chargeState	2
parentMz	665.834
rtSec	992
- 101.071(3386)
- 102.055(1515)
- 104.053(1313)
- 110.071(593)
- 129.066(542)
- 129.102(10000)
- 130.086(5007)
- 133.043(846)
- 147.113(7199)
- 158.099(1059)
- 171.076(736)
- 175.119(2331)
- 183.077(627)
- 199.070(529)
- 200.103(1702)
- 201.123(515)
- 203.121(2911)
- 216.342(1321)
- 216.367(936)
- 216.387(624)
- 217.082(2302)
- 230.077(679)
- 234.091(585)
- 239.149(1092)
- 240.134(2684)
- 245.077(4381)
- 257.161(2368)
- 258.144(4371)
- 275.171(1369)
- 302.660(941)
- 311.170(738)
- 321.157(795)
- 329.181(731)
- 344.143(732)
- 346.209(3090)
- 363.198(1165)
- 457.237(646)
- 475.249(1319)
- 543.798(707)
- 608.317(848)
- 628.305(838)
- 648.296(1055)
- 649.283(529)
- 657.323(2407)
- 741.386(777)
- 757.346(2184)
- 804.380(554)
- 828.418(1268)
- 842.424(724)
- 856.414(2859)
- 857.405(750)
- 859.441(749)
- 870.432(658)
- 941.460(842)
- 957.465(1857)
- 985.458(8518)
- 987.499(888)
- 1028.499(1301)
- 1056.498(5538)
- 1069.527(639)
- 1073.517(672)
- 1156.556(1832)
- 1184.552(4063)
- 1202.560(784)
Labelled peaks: y1 at 147.113 | y2 at 275.171 | y3 at 346.209 | y4 at 475.249 | y9(2+) at 543.798 | y10(2+) at 608.317 | b2 at 245.077 | b3 at 344.143 | b5 at 628.305 | b6 at 757.346 | b7 at 856.414 | b8 at 985.458 | b9 at 1056.498 | b10 at 1184.552 | y1-18 at 129.102 | y1-17 at 130.086 | y2-18 at 257.161 | y2-17 at 258.144 | y3-17 at 329.181 | y4-18 at 457.237 | a2 at 217.082 | a7 at 828.418 | a8 at 957.465 | a9 at 1028.499 | a10 at 1156.556 | precursor-17(2+) at 657.323 | internal AQ at 200.103 | Q immonium at 101.071 | E immonium at 102.055
Best hit: DEVQREVEAQK, 99%
PTMs: none
Theoretical neutral mass: 1329.6525 Da
Explained intensity: 72%
Cleavages seen: 9 of 10
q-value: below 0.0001
Observed mass: 1329.653 Da

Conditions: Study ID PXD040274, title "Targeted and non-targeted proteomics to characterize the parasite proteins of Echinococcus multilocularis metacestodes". The biological material was derived from Echinococcus multilocularis. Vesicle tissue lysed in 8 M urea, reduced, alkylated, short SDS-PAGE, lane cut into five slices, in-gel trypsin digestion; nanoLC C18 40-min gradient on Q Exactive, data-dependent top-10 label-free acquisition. Conditions of this sample: material: metacestode vesicle tissue; method: nanoLC C18, Q Exactive, data-dependent label-free. Proteins were cut into peptides with trypsin. Method used for fragmentation: HCD.